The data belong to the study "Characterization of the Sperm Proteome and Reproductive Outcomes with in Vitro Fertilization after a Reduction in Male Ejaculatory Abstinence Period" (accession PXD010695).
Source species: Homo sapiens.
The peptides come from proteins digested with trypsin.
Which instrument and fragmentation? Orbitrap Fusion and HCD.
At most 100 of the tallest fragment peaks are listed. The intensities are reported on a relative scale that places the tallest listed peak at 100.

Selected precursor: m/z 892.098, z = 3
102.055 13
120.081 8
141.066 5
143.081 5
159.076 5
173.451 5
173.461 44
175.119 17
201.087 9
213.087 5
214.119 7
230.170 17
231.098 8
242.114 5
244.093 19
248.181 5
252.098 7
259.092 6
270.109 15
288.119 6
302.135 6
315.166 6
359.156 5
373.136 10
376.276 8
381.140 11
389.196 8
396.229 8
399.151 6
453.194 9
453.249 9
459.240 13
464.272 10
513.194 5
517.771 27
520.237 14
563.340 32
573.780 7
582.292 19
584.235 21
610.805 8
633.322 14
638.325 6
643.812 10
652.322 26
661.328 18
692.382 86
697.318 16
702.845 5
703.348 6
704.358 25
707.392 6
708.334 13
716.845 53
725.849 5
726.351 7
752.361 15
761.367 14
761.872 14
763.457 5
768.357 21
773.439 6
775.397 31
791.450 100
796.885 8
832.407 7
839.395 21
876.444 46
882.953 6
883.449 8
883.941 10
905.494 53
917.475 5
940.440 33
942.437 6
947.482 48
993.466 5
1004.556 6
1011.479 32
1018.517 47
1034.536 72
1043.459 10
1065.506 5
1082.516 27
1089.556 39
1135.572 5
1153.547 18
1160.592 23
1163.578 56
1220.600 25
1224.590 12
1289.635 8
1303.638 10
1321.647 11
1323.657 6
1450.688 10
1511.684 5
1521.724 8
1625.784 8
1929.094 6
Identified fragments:
y1 175.12
y3 453.19
y4 584.24
y5 697.32
y6 768.36
y7 839.40
y8 940.44
y9 1011.48
y10 1082.52
y11 1153.55
y12 1224.59
b2 464.27
b3 563.34
b4 692.38
b5 791.45
b6 905.49
b7 1034.54
b8 1163.58
b9 1220.60
b10 1321.65
b11 1450.69
b12 1521.72
y3-CH4SO 389.20
y4-CH4SO 520.24
y5-CH4SO 633.32
y6-CH4SO 704.36
y7-CH4SO 775.40
y8-CH4SO 876.44
y9-CH4SO 947.48
y9-H2O 993.47
y10-CH4SO 1018.52
y11-CH4SO 1089.56
y12-CH4SO 1160.59
y13-CH4SO 1289.64
b5-H2O 773.44
b10-H2O 1303.64
a5 763.46
internal GT-H2O 141.07
internal AA 143.08
internal GT 159.08
internal EA 201.09
internal TE-H2O 213.09
internal VN 214.12
internal TE 231.10
internal NE 244.09
internal EE 259.09
internal EGT-H2O 270.11
internal EGT 288.12
internal TEA 302.14
internal AAAT 315.17
internal GTEA 359.16
internal NEE 373.14
immonium E 102.06
immonium F 120.08
whole tag 230.17
Shortlist:
#1 (tmt)-SFVEVNEEGTEAAAATAAIMMM(ox)R [tentative]
#2 (tmt)-SFVEVNEEGTEAAAATAAIMM(ox)MR [tentative]
Source protein: Serpin B6 (SERPINB6, P35237) | Neutral mass: 2673.272 Da